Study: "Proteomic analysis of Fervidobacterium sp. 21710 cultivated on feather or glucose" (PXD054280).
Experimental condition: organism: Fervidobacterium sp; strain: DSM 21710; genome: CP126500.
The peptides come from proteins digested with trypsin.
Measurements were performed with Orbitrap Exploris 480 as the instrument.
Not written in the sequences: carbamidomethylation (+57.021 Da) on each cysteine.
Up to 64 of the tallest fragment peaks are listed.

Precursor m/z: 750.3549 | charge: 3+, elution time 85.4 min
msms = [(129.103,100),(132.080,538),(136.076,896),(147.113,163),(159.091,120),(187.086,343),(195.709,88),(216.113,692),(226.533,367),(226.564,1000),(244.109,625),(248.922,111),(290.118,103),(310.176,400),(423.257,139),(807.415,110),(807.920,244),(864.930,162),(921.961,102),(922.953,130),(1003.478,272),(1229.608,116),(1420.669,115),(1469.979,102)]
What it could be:
1) GWYDNPMRPGNDFYILYK (confidence 0.90)
Modifications: none
Chemical formula: C106H145N25O28S
Bonds covered: 7 of 17
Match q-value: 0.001
Precursor neutral mass: 2248.043 Da
Ions assigned: y1-18 129.10 | Y immonium 136.08 | y1 147.11 | W immonium 159.09 | a2 216.11 | b2 244.11 | y2 310.18 | y3 423.26 | y13(2+) 807.42 | y15(2+) 921.96 | y16(2+) 1003.48 | y10 1229.61